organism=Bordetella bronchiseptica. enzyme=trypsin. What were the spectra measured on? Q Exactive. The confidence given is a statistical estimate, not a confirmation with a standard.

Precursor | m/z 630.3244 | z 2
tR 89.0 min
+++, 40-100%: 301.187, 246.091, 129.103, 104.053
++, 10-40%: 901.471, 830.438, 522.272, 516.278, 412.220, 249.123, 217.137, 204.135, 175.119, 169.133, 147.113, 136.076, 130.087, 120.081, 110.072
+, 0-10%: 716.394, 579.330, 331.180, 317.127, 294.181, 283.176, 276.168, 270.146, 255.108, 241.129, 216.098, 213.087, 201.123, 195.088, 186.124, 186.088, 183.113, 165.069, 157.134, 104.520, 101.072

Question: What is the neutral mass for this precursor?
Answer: Mass (neutral) 1258.634 Da, computed as (m/z − 1.00728) × 2.

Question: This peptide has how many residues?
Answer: It has 13 residues.

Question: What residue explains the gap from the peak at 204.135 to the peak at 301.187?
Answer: The residue mass of proline (P) is 97.053, which matches the gap of 97.052.

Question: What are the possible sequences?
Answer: GGMIANSISQPGK, 0.99

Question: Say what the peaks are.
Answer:
  101.072 Q immonium
  104.053 M immonium
  129.103 y1-H2O
  130.087 y1-NH3
  147.113 y1
  183.113 int(SI-H2O)
  186.088 int(AN)
  186.124 y2-H2O
  201.123 int(SI)
  204.135 y2
  216.098 int(SQ)
  246.091 b3
  283.176 y3-H2O
  301.187 y3
  412.220 y4-NH3
  516.278 y5
  716.394 y7
  830.438 y8
  901.471 y9

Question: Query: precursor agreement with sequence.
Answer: theoretical_mz=630.3243; error=+0.2 ppm.

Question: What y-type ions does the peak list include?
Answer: y1, y2, y3, y5, y7, y8 and y9.